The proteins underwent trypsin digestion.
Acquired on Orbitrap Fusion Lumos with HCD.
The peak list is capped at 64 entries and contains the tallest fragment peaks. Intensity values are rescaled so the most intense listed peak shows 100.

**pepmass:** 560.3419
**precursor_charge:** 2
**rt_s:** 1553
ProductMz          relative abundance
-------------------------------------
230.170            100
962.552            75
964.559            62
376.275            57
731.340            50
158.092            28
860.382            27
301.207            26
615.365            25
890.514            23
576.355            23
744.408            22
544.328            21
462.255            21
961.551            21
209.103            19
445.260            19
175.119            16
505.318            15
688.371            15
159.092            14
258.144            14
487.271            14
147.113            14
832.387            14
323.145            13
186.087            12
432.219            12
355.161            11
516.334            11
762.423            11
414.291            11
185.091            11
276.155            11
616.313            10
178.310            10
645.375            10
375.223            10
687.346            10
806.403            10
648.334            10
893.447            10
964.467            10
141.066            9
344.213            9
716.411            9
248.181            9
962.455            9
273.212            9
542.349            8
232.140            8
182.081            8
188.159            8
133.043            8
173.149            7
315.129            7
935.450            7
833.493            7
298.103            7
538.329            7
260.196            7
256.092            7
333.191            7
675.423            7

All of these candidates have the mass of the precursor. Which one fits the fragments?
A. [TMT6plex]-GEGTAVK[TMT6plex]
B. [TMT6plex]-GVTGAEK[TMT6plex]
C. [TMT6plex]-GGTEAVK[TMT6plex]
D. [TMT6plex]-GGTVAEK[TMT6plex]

Option D, [TMT6plex]-GGTVAEK[TMT6plex].

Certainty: 99%
Fragment ions: 230.17 intact tag; 376.28 y1+; 615.37 b5+; 576.36 y3+; 744.41 b6+; 544.33 b4+; 445.26 b3+; 505.32 y2+; 516.33 a4+; 344.21 b2+; 716.41 a6+; 833.49 y6+; 675.42 y4+